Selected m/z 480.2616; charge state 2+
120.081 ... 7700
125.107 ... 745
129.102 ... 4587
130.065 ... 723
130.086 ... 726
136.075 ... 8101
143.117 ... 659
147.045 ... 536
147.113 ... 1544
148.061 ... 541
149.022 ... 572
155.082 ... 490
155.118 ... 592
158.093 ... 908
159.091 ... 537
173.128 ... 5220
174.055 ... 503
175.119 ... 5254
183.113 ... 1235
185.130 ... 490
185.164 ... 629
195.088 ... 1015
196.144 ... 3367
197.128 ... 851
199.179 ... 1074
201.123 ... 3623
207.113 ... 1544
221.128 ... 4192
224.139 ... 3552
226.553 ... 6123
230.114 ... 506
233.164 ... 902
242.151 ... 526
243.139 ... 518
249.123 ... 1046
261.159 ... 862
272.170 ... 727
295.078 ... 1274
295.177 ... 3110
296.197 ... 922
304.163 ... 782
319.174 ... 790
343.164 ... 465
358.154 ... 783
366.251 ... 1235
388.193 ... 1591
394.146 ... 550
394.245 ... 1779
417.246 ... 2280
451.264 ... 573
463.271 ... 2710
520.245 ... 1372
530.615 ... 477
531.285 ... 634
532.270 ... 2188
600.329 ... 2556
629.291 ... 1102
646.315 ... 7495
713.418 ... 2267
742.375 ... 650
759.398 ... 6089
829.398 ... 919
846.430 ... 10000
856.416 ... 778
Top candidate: LSLNDIER
Probability: 99%
PTMs: none
Chemical formula: C40H70N12O15
Calculated mass: 958.5084 Da
Precursor mass error: +0.3 ppm
Bond coverage: 7 of 7
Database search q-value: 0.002
From protein: CBS domain-containing protein (Ferpe_1130, H9UCI8)
Taxon: Fervidobacterium pennivorans
Termini: one end was not made by the enzyme
Order taken from the database: none
Ions assigned: y7 at 846.430, y5 at 646.315, y6 at 759.398, y1 at 175.119, a2 at 173.128, b2 at 201.123, y3 at 417.246, y4 at 532.270, b2-H2O at 183.113, y5-NH3 at 629.291, b3-H2O at 296.197, y7-NH3 at 829.398, y1-NH3 at 158.093, y2 at 304.163, y6-NH3 at 742.375

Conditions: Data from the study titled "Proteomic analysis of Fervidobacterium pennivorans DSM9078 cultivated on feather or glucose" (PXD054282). Source organism: Fervidobacterium pennivorans DSM 9078. Protein cleavage by trypsin. Mass spectrometer used: Orbitrap Exploris 480.